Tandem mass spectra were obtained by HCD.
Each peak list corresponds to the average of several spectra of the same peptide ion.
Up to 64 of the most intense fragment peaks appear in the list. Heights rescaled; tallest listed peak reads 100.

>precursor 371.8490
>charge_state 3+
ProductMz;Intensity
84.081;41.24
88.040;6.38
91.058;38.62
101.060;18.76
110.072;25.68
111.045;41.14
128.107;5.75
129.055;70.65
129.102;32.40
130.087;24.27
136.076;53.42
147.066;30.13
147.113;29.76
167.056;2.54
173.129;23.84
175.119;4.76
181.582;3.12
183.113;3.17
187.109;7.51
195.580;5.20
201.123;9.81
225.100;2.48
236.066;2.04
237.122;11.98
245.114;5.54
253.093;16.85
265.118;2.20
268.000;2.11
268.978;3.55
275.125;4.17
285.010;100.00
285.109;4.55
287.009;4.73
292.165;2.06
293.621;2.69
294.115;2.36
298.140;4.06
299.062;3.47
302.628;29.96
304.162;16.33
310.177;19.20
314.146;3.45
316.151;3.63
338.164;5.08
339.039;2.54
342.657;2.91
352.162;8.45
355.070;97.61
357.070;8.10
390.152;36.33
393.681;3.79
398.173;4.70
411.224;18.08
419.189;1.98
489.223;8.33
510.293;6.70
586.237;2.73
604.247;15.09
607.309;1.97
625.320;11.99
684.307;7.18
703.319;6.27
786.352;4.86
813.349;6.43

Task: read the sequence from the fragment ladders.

With a charge of 3+, the precursor at m/z 371.8490 amounts to 1112.525 Da as a neutral molecule.

y series, C-terminal end first, starting from the mass of water plus a proton (19.018):
y1 147.113: +128.095 = K
y2 310.177: +163.064 = Y
y3 411.224: +101.047 = T
y4 510.293: +99.069 = V
y5 625.320: +115.027 = D
Interval from the last y ion to the full peptide (MH+): 488.21 = a gap of unknown composition

With a proton (1.007) as the starting point, the b ladder from the N-terminus reads:
b2 253.093: +252.086 = a gap that may be D + H (this step gives no order)
b3 390.152: +137.059 = H
b4 489.223: +99.071 = V
b5 604.247: +115.024 = D
b6 703.319: +99.072 = V
Whole peptide (MH+, less water) minus the last b ion: 392.20 = a gap of unknown composition

From these steps alone: (252.086 Da)HVDVTYK.

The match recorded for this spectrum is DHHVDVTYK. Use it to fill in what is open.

252.086 Da is DH, whose residues add up to 252.086.
The whole peptide comes to 1112.525 Da, against 1112.525 measured.

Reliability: 99%
Annotated peaks: y1 at 147.113, y2 at 310.177, y3 at 411.224, y4 at 510.293, y5 at 625.320, b2 at 253.093, b3 at 390.152, b3²⁺ at 195.580, b4 at 489.223, b4²⁺ at 245.114, b5 at 604.247, b5²⁺ at 302.628, b6 at 703.319, b6²⁺ at 352.162, y1-H2O at 129.102, y1-NH3 at 130.087, y2-H2O at 292.165, y5-H2O at 607.309, y5-H2O²⁺ at 304.162, b5-H2O at 586.237, b5-H2O²⁺ at 293.621, b7-H2O at 786.352, b7-H2O²⁺ at 393.681, a1 at 88.040, a2 at 225.100, internal DVT-H2O at 298.140, internal DVT at 316.151, K-NH3 immonium at 84.081, H immonium at 110.072, Y immonium at 136.076